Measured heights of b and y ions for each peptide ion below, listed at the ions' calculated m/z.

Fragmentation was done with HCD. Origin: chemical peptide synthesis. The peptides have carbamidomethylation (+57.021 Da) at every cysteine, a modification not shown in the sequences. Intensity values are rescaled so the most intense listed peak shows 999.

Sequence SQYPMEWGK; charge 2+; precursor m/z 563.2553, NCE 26
(147.113,20) [y1]
(204.134,40) [y2]
(216.098,939) [b2]
(374.178,50) [y6^2]
(379.161,170) [b3]
(390.214,80) [y3]
(455.710,110) [y7^2]
(519.256,30) [y4]
(650.297,60) [y5]
(747.349,999) [y6]
(910.413,789) [y7]

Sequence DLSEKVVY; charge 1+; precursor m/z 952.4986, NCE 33
(229.118,240) [b2]
(316.150,210) [b3]
(445.193,260) [b4]
(508.313,90) [y4]
(573.288,210) [b5]
(672.356,999) [b6]
(771.425,280) [b7]

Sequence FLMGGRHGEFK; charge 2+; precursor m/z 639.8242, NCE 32
(147.113,300) [y1]
(261.160,629) [b2]
(294.181,500) [y2]
(392.200,20) [b3]
(444.228,120) [y8^2]
(480.245,70) [y4]
(493.237,180) [b9^2]
(509.748,569) [y9^2]
(566.290,360) [y10^2]
(617.304,120) [y5]
(662.344,90) [b6]
(799.403,60) [b7]
(830.427,80) [y7]
(856.425,40) [b8]
(887.448,549) [y8]
(985.467,390) [b9]
(1018.489,999) [y9]
(1131.573,80) [y10]
(1132.536,130) [b10]

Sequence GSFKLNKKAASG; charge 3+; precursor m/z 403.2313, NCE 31
(145.061,350) [b2]
(163.071,410) [y2]
(338.193,70) [y7^2]
(394.735,110) [y8^2]
(420.224,60) [b4]
(433.241,240) [y5]
(452.274,50) [b8^2]
(458.782,599) [y9^2]
(523.311,240) [b10^2]
(532.317,999) [y10^2]
(533.308,240) [b5]
(561.336,110) [y6]
(566.827,110) [b11^2]
(575.833,150) [y11^2]
(675.378,200) [y7]
(788.462,290) [y8]

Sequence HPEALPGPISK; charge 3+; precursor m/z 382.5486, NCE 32
(147.113,260) [y1]
(222.644,70) [y4^2]
(234.145,509) [y2]
(235.119,519) [b2]
(251.155,60) [y5^2]
(299.682,360) [y6^2]
(347.229,90) [y3]
(364.162,230) [b3]
(435.199,999) [b4]
(444.282,320) [y4]
(501.303,529) [y5]
(548.283,290) [b5]
(598.356,549) [y6]
(702.357,20) [b7]

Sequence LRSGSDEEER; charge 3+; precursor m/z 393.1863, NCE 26
(175.119,529) [y1]
(270.192,80) [b2]
(304.162,709) [y2]
(308.656,110) [b6^2]
(373.177,90) [b7^2]
(414.246,240) [b4]
(433.204,999) [y3]
(501.278,380) [b5]
(562.247,400) [y4]
(616.305,999) [b6]
(677.274,80) [y5]